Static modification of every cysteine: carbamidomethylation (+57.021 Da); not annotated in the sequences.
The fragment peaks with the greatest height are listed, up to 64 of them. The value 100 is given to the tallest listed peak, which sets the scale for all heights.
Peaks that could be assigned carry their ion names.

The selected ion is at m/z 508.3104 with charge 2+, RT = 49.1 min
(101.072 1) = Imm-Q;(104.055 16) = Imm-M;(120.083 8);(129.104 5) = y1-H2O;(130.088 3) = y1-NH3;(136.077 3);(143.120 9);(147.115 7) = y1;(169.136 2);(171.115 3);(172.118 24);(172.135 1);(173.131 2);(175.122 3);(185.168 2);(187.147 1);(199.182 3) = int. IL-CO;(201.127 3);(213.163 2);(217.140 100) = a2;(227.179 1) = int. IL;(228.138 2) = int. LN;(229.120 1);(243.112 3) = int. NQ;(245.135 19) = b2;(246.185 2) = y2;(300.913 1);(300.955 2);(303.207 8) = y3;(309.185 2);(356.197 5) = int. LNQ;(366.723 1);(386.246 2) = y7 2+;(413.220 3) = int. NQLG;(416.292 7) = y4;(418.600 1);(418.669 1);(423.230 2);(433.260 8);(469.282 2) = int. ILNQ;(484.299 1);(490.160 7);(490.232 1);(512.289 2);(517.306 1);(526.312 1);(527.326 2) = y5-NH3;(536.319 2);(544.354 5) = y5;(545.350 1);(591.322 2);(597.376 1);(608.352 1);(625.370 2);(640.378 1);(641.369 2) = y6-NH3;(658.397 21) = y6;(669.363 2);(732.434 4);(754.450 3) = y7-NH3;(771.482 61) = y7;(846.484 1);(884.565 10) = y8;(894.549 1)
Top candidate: MILNQLGVK - 99%
Modified residues: none
Theoretical neutral mass: 1014.5896 Da
Intensity explained: 72%
Cleavages seen: 8 of 8
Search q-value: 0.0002
Protein match: ABC-F family ATP-binding cassette domain-containing protein (RAK27_17765, A0AAW9KBI4)
Measured neutral mass: 1014.606 Da
Order not fixed by the main ion series: none
Looks chimeric with: GLNPVIFEK, charge 2, m/z 508.80; its peaks: b2 171.115, y3 423.230, y4 536.319, y6 732.434, y7 846.484

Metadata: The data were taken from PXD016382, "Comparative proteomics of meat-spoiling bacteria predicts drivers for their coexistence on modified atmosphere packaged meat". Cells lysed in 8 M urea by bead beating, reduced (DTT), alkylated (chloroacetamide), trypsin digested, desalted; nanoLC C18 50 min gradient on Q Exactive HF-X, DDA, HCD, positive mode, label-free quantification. The sample: material: bacterial cells; medium: meat simulation medium; time: exponential growth phase. Enzyme used for proteolysis: trypsin. These are HCD spectra acquired on Q Exactive HF-X.